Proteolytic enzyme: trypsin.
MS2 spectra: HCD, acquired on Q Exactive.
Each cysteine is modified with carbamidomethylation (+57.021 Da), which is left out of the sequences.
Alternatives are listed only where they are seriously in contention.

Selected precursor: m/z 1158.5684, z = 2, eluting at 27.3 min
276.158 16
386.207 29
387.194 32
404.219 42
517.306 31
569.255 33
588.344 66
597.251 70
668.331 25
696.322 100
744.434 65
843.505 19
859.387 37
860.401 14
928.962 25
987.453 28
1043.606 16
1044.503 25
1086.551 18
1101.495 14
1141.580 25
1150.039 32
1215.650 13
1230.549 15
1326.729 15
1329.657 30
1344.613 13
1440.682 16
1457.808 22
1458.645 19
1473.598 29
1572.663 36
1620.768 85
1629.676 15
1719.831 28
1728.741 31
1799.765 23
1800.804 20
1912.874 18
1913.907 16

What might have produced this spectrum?
IDCAHVYQNENEVGVAIQEK (0.99)

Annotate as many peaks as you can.
276.16 y2; 386.21 y3-H2O; 387.19 y3-NH3; 404.22 y3; 517.31 y4; 569.26 a5; 588.34 y5; 597.25 b5; 696.32 b6; 744.43 y7; 843.51 y8; 859.39 b7; 928.96 y16(2+); 987.45 b8; 1044.50 y18(2+); 1101.50 b9; 1150.04 precursor-NH3(2+); 1215.65 y11; 1230.55 b10; 1329.66 y12; 1440.68 y13-NH3; 1473.60 b12; 1572.66 b13; 1620.77 y14; 1629.68 b14; 1719.83 y15; 1728.74 b15; 1912.87 b17

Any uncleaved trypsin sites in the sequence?
Zero.

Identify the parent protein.
Aldo-keto reductase family 1 member B1 (AKR1B1, P15121), residues 43 to 62.

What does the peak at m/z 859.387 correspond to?
Peak at m/z 859.387, assigned b7: the first 7 residues (IDCAHVY), charge 1+.